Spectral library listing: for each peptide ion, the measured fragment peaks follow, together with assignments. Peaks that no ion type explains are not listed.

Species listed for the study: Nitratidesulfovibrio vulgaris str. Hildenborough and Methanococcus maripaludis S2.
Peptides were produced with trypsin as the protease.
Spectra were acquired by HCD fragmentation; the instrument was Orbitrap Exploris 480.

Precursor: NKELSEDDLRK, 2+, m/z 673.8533
129.103 41 y1-18
226.119 36 b2-17
243.147 29 b2
258.147 18 int KE
354.177 14 b3-18
371.231 14 int KEL
372.190 39 b3
416.298 39 y3
485.279 12 b4
531.328 11 y4
616.826 19 y10^2
664.841 20 parent-18^2
665.337 49 parent-17^2
775.401 13 y6
862.431 59 y7
931.413 13 b8
975.518 73 y8
1086.558 13 y9-18
1104.556 100 y9
Conf.: 99%

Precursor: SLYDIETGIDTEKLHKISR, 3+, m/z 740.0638
136.076 59 immonium Y
173.129 100 a2
175.121 11 y1
201.124 49 b2
279.099 14 int YD
479.214 22 b4
613.853 11 y10^2
640.395 17 y5
698.901 37 y12^2
749.425 63 y13^2
804.939 23 y14-18^2
813.947 74 y14^2
870.491 44 y15^2
928.004 78 y16^2
1009.536 89 y17^2
1111.661 11 y9
1226.686 15 y10
Conf.: 99%

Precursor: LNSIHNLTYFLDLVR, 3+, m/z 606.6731
110.072 15 immonium H
120.081 65 immonium F
136.076 69 immonium Y
175.120 16 y1
211.109 7 b2-17
228.135 17 b2
252.109 7 int HN
257.163 7 y2-17
274.190 9 y2
387.273 42 y3
438.241 8 b8-18^2
438.741 9 b8-17^2
452.228 10 int NSIH
502.300 100 y4
565.311 13 b5
615.385 95 y5
662.327 8 b6-17
679.355 20 b6
695.881 17 y11^2
762.456 89 y6
792.442 15 b7
852.970 7 y14^2
875.478 29 b8-18
893.491 21 b8
925.520 59 y7
1026.570 22 y8
1038.551 9 b9-18
1039.536 10 b9-17
1056.549 15 b9
1139.648 8 y9
1203.636 7 b10
1253.698 13 y10
Conf.: 99%